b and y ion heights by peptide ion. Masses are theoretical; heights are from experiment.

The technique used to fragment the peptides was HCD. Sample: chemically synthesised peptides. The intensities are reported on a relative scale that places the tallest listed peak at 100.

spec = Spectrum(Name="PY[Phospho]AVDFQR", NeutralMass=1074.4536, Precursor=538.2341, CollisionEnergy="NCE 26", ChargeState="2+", moz=[175.119, 303.178, 341.090, 412.127, 450.246, 511.195, 565.273, 626.222, 664.341, 735.378, 773.291, 901.349, 978.408], height=[27, 8, 63, 30, 100, 33, 46, 85, 22, 81, 9, 6, 45], label=["y1", "y2", "b2", "b3", "y3", "b4", "y4", "b5", "y5", "y6", "b6", "b7", "y7"])

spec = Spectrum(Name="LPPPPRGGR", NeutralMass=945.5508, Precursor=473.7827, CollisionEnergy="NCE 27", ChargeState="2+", moz=[175.119, 211.144, 308.197, 320.188, 368.714, 417.241, 542.316, 639.369, 736.421, 772.446, 833.474], height=[3, 23, 2, 2, 42, 100, 2, 13, 66, 1, 3], label=["y1", "b2", "b3", "y6++", "y7++", "y8++", "y5", "y6", "y7", "b8", "y8"])

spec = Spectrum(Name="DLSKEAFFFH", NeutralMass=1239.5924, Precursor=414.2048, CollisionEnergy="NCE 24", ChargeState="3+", moz=[156.077, 225.610, 229.118, 299.145, 303.145, 444.245, 450.214, 463.232, 506.748, 563.290, 573.288, 597.282, 644.325, 668.319, 791.393, 797.362], height=[52, 5, 13, 7, 22, 1, 38, 11, 100, 7, 5, 18, 16, 16, 1, 31], label=["y1", "y3++", "b2", "y4++", "y2", "b4", "y3", "y7++", "y8++", "y9++", "b5", "y4", "b6", "y5", "b7", "y6"])

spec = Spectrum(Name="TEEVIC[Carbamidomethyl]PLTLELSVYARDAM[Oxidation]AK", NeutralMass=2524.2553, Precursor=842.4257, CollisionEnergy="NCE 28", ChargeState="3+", moz=[147.113, 231.098, 360.140, 436.222, 459.209, 572.293, 685.343, 707.350, 741.885, 792.409, 848.951, 897.477, 941.451, 942.460, 977.492, 1034.034, 1040.519, 1083.568, 1127.551, 1148.090, 1240.635, 1369.678, 1482.762, 1583.810, 1793.947], height=[4, 39, 59, 5, 39, 6, 2, 2, 4, 7, 4, 96, 9, 4, 100, 85, 4, 26, 10, 27, 6, 7, 5, 4, 2], label=["y1", "b2", "b3", "y4", "b4", "b5", "y12++", "y6", "y13++", "y14++", "y15++", "y16++", "y8", "b8", "y17++", "y18++", "y9", "y19++", "y10", "y20++", "y11", "y12", "y13", "y14", "y16"])

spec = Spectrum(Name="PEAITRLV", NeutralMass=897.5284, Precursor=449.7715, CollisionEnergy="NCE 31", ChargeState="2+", moz=[118.086, 227.103, 298.140, 334.690, 387.271, 391.232, 411.224, 488.319, 601.403, 672.440, 801.483], height=[2, 32, 14, 4, 3, 2, 1, 20, 21, 100, 82], label=["y1", "b2", "b3", "b6++", "y3", "b7++", "b4", "y4", "y5", "y6", "y7"])

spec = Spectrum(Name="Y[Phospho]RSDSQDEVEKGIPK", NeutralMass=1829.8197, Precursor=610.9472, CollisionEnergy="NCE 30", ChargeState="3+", moz=[147.113, 244.166, 345.118, 400.138, 409.147, 414.271, 450.263, 466.661, 542.366, 602.197, 671.409, 689.229, 737.796, 770.477, 794.338, 817.288, 899.520, 932.315, 1014.547, 1061.357, 1160.426, 1289.468], height=[20, 100, 16, 6, 6, 8, 6, 9, 17, 21, 29, 15, 52, 19, 56, 16, 7, 44, 15, 36, 15, 25], label=["y1", "y2", "b5++", "b2", "b6++", "y4", "y8++", "b7++", "y5", "b4", "y6", "b5", "b12++", "y7", "b13++", "b6", "y8", "b7", "y9", "b8", "b9", "b10"])

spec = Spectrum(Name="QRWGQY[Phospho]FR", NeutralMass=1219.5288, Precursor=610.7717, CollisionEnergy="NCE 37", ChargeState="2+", moz=[175.119, 285.167, 322.187, 328.667, 450.182, 468.692, 471.246, 528.268, 546.742, 565.217, 656.326, 693.276, 750.297, 899.356, 936.376, 1046.424], height=[61, 32, 16, 1, 1, 5, 9, 9, 12, 28, 20, 12, 100, 2, 76, 10], label=["y1", "b2", "y2", "b5++", "b6++", "y6++", "b3", "b4", "y7++", "y3", "b5", "y4", "y5", "b6", "y6", "b7"])

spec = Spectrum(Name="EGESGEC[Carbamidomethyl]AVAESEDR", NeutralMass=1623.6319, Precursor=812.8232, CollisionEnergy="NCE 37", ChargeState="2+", moz=[175.119, 187.071, 290.146, 316.114, 419.188, 460.167, 506.221, 589.210, 635.263, 706.300, 805.369, 820.278, 876.406, 1036.436, 1165.479, 1222.500, 1309.532, 1438.575], height=[40, 24, 21, 6, 5, 3, 40, 3, 25, 100, 55, 3, 47, 67, 17, 30, 26, 2], label=["y1", "b2", "y2", "b3", "y3", "b5", "y4", "b6", "y5", "y6", "y7", "b8", "y8", "y9", "y10", "y11", "y12", "y13"])

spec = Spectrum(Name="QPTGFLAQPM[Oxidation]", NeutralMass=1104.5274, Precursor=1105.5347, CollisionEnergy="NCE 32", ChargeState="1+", moz=[166.053, 226.119, 263.106, 327.166, 384.188, 391.165, 531.256, 644.340, 715.377, 843.436], height=[25, 3, 100, 6, 2, 5, 11, 14, 24, 13], label=["y1", "b2", "y2", "b3", "b4", "y3", "b5", "b6", "b7", "b8"])

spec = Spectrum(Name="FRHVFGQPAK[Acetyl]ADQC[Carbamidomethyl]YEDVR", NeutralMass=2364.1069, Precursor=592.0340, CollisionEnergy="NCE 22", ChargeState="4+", moz=[175.119, 274.187, 341.164, 389.214, 404.221, 421.179, 427.900, 436.730, 466.242, 485.208, 508.928, 518.257, 520.775, 542.722, 562.272, 605.828, 641.346, 659.641, 663.293, 681.320, 698.860, 747.338, 762.889, 841.351, 842.904, 872.453, 969.409, 1084.436, 1155.474], height=[5, 31, 15, 16, 29, 16, 15, 41, 28, 13, 41, 69, 19, 4, 60, 86, 49, 5, 9, 100, 59, 20, 59, 59, 33, 18, 15, 5, 4], label=["y1", "y2", "y5++", "y3", "b10+++", "y6++", "b11+++", "b7++", "b12+++", "y7++", "b13+++", "y4", "b9++", "y8++", "b14+++", "b10++", "b11++", "b16+++", "y10++", "y5", "b12++", "y12++", "b13++", "y6", "b14++", "b7", "y7", "y8", "y9"])